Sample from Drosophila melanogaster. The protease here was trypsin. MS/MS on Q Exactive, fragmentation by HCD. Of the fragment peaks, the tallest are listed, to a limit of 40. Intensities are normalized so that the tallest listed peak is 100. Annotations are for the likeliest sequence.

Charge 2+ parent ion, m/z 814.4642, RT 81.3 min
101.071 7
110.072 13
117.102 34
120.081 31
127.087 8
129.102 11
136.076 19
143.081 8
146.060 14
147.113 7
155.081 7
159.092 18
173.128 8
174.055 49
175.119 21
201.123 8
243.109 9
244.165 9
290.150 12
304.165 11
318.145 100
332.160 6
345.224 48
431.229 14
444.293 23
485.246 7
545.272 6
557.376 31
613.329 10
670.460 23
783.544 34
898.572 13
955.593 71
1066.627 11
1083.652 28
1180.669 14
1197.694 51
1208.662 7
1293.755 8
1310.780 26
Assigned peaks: 175.119 (y1); 345.224 (y3); 444.293 (y4); 557.376 (y5); 670.460 (y6); 783.544 (y7); 898.572 (y8); 955.593 (y9); 1083.652 (y10); 1197.694 (y11); 1310.780 (y12); 318.145 (b2); 431.229 (b3); 545.272 (b4); 1066.627 (y10-NH3); 1180.669 (y11-NH3); 1293.755 (y12-NH3); 290.150 (a2); 243.109 (internal-NQ); 304.165 (internal-W[+31.9898]I-CO); 332.160 (internal-W[+31.9898]I); 101.071 (immonium Q); 159.092 (immonium W)
Top hit: VW[+31.9898]INQGDIILVGLR, fairly confident, 90%
Precursor error: +2.8 ppm
Bond coverage: 11 of 13
Observed mass: 1626.914 Da
Order not fixed by the main ion series: V1-W2, G12-L13